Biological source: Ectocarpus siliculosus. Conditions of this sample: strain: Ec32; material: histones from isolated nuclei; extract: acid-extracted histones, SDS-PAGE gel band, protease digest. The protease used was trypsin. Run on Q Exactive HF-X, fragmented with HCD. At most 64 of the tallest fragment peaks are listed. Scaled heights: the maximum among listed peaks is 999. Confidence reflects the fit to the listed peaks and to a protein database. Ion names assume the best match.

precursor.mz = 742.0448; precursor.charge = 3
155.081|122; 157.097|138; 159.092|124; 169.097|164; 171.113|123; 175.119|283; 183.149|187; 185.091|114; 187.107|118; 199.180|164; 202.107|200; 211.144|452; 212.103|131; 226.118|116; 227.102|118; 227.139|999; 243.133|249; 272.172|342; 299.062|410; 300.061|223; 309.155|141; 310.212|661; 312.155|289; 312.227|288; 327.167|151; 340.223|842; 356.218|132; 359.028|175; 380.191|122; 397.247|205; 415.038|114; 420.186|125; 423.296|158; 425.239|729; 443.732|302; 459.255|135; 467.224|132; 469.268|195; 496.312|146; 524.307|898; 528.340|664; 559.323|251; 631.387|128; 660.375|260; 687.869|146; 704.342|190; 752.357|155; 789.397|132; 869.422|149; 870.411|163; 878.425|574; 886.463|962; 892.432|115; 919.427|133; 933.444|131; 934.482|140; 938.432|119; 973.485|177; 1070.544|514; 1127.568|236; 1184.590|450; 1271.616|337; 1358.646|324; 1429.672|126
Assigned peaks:
175.119,y1
272.172,y2
559.323,y5
660.375,y6
789.397,y7
886.463,y8
443.732,y8^2+
973.485,y9
1070.544,y10
1127.568,y11
1184.590,y12
1271.616,y13
1358.646,y14
1429.672,y15
878.425,y19^2+
227.139,b2
340.223,b3
469.268,b4
869.422,y8-NH3
312.227,a3
155.081,GP internal
157.097,PS-CO internal
169.097,PA internal
183.149,LP-CO internal
185.091,PS internal
211.144,LP internal
212.103,GGP internal
226.118,PAG internal
227.102,EP internal
243.133,IE internal
327.167,PAGT internal
356.218,LIE internal
Likeliest peptide: (ac)-ALIEPAGTASSGGPSPETSSLPR
How sure: confident, 99%
Formula: C94H154N26O36; Monoisotopic mass: 2223.1019 Da; Explained intensity: 57%; Bond coverage: 16 of 22; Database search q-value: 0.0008; From protein: Uncharacterized protein (Esi_0003_0120, D7FVZ1); Residues: 2-24; Observed mass: 2223.113 Da; Residues the ladder does not order: A1-L2, P5-T8, S19-L21